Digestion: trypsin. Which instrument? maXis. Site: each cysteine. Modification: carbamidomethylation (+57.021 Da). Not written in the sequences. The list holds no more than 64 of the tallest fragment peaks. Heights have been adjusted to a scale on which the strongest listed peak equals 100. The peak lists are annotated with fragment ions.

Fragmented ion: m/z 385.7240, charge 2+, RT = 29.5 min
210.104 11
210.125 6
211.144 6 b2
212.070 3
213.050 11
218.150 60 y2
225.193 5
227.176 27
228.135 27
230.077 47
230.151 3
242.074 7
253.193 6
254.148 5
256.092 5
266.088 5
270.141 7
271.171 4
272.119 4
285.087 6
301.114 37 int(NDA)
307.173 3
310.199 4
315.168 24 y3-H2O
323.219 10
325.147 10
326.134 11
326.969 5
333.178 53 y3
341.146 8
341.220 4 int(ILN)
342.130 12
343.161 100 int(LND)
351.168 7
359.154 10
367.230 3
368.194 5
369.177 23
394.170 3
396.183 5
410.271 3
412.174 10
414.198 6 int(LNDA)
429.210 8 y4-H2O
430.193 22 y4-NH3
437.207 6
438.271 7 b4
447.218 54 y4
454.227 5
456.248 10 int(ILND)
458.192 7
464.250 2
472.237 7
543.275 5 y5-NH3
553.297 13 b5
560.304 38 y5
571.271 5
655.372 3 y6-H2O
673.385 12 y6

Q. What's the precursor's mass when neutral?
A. 769.433 Da [(m/z − 1.00728) × 2].

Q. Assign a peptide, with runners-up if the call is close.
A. PILNDAK (very strong)

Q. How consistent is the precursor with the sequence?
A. From the calculated m/z, 385.7240, an error of +0.1 ppm follows.